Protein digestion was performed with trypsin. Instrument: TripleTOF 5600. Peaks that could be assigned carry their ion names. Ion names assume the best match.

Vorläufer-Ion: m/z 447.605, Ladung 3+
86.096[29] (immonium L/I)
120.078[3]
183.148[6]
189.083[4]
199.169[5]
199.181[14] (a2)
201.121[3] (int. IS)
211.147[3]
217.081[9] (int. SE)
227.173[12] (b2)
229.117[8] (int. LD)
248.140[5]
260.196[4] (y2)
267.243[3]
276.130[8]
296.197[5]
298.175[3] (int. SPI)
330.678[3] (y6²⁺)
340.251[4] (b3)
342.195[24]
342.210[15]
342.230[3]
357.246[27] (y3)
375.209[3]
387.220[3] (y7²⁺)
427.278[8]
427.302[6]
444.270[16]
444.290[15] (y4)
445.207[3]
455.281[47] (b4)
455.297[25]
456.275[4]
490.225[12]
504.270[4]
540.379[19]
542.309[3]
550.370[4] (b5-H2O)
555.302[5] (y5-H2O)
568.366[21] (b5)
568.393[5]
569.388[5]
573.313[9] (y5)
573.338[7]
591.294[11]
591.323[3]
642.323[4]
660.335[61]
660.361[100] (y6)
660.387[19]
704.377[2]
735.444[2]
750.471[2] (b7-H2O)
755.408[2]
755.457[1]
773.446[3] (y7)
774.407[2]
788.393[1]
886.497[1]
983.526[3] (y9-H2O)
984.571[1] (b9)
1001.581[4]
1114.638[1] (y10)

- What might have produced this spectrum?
  1. IILDLISESPIK (prob. 99%)

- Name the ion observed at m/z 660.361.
  The peak at m/z 660.361 is assigned to y6, which represents the last 6 residues (SESPIK), charge 1+.